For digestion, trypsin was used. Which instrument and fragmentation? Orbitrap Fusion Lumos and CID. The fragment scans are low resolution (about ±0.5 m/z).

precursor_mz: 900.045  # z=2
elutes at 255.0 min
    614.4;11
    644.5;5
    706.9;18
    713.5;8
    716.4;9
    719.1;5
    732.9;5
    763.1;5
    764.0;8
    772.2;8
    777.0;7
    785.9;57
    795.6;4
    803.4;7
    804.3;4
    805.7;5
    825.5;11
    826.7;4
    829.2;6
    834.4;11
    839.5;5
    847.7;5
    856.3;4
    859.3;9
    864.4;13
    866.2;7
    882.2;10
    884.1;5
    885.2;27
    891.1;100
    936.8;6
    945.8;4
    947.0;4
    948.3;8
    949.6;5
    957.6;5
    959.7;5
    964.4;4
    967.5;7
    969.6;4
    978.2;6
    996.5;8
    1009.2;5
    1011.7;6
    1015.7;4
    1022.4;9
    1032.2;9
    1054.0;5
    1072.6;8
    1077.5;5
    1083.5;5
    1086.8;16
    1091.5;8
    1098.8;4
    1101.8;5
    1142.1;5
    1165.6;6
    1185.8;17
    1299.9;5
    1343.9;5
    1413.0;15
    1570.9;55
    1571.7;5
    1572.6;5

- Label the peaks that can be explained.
  y6 614.4, y7 713.5, b4 716.4, b5 803.4, b5+i 804.3, precursor-H2O²⁺ 891.1, b7-H2O 969.6, y10 996.5, y11 1083.5, b8 1086.8, b9 1185.8, b10 1299.9, y13 1343.9, b11 1413.0, b13 1570.9

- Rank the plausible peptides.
    (+229.16)-LLLFSPSVVNLGTPL (0.99)

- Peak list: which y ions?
  y6, y7, y10, y11 and y13.